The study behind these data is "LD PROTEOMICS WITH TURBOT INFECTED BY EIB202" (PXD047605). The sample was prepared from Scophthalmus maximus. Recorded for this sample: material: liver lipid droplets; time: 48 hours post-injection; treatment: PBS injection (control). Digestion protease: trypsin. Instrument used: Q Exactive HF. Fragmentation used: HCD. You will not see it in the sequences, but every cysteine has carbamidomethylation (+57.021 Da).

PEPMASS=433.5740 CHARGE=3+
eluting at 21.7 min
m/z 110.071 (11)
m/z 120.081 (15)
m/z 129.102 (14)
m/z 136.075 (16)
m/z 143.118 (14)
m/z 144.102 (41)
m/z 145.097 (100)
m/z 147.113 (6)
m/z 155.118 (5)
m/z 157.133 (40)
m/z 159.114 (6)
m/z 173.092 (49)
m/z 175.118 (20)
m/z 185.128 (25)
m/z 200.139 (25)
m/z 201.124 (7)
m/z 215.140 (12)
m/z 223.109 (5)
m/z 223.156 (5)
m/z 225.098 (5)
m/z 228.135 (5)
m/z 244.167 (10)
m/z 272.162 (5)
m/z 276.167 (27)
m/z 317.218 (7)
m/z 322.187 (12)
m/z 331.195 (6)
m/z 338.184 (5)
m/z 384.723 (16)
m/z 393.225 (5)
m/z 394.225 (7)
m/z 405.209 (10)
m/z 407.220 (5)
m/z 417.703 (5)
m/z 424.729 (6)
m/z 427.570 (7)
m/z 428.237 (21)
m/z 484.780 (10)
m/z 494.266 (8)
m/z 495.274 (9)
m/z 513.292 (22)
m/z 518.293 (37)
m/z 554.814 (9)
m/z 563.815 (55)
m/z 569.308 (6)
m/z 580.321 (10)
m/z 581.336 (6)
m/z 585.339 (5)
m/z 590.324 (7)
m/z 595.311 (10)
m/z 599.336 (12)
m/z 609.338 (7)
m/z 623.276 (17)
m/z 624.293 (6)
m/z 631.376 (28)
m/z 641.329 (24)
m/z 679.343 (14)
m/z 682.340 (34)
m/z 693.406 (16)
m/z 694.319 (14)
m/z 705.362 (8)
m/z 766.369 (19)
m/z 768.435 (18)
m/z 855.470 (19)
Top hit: TATGLSHIIETR, 0.99
Elemental formula: C55H95N17O19; Monoisotopic mass: 1297.6990 Da; Mass error: +0.9 ppm; Matched intensity: 49%; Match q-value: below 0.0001; Precursor neutral mass: 1297.700 Da; Order not fixed by the main ion series: none
Peaks accounted for: y1 +R = 175.118; y2 +T = 276.167; y3 +E = 405.209; y4 +I = 518.293; y5 +I = 631.376; y6 +H = 768.435; y6^2 = 384.723; y7 +S = 855.470; y7^2 = 428.237; y8^2 +L = 484.780; y9^2 +G = 513.292; y10^2 +T = 563.815; y11^2 +A = 599.336; b2 +TA = 173.092; y10-H2O^2 = 554.814; y11-H2O^2 = 590.324; a2 = 145.097; prec-H2O^3 = 427.570; LS internal = 201.124; SH internal = 225.098; TGL internal = 272.162; LSH internal = 338.184; H immonium = 110.071